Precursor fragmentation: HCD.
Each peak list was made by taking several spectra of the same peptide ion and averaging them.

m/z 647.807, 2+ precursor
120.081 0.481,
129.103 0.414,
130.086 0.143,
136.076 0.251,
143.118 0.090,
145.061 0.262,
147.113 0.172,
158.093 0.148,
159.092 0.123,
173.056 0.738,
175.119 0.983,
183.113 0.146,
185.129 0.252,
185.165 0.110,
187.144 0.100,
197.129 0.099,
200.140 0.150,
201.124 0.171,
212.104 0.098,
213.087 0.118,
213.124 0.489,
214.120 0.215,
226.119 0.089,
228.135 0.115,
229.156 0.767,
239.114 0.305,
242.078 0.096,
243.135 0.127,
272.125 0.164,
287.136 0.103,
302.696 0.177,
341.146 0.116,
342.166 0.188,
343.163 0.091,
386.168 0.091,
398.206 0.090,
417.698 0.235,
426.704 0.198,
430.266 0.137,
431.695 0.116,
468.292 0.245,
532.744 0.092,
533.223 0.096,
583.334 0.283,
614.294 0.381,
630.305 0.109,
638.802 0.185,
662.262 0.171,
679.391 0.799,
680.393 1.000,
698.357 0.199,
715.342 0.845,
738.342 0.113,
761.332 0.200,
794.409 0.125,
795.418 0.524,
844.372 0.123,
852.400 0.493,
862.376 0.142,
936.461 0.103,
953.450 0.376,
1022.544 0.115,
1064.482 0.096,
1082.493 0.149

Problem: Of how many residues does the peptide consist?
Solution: Its length is 10 residues.

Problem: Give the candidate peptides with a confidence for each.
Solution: [+27.9949]-ALETHTYFER, near certain, 99%

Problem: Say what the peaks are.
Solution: 120.081 -> imm. F, 136.076 -> imm. Y, 158.093 -> y1-17, 175.119 -> y1, 185.129 -> a2, 213.124 -> b2, 287.136 -> y2-17, 342.166 -> b3, 417.698 -> y6-18^2, 426.704 -> y6^2, 532.744 -> y8-18^2, 614.294 -> y4, 638.802 -> p-18^2, 715.342 -> y5, 852.400 -> y6, 953.450 -> y7, 1064.482 -> y8-18, 1082.493 -> y8

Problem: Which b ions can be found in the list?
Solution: b2 and b3.

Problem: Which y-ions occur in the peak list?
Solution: y1, y4, y5, y6, y7 and y8.

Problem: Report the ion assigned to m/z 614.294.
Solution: The peak at m/z 614.294 is the ion y4, which here means the last 4 residues (YFER), charge 1+.